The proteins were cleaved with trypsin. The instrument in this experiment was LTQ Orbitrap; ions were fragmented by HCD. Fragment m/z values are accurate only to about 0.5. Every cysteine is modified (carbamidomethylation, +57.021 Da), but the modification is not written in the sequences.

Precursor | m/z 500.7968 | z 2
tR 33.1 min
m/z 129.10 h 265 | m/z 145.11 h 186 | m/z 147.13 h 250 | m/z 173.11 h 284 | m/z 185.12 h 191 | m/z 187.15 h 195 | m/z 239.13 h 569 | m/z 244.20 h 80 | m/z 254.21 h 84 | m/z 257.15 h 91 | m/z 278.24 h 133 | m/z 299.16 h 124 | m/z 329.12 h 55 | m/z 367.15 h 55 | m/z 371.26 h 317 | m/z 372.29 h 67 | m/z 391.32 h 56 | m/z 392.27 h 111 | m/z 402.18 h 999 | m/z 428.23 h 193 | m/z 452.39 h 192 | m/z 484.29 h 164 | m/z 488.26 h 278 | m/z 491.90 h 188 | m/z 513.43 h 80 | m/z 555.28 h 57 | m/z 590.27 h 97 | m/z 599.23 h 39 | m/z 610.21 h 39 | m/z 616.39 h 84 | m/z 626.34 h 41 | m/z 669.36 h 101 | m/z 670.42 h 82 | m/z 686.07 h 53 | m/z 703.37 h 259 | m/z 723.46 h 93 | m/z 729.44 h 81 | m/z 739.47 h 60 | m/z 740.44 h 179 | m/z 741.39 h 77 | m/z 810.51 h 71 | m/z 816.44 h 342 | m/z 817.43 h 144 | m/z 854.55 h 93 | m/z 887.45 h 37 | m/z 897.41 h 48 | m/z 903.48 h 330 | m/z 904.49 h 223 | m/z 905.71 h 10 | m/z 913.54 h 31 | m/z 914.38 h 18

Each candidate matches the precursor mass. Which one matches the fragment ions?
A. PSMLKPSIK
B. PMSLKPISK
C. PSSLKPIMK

Pick C, PSSLKPIMK. Matched b and y ions per candidate: 9 for A, 5 for B and 17 for C.

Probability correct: 99%
Fragment annotation:
  147.13 y1
  278.24 y2
  391.32 y3
  488.26 y4
  616.39 y5
  729.44 y6
  816.44 y7
  903.48 y8
  452.39 y8++
  185.12 b2
  513.43 b5
  257.15 b5++
  610.21 b6
  723.46 b7
  854.55 b8
  129.10 y1-H2O
  254.21 b3-H2O
  367.15 b4-H2O
  244.20 a3
  491.90 precursor-H2O++
  817.43 y7 isotope
  904.49 y8 isotope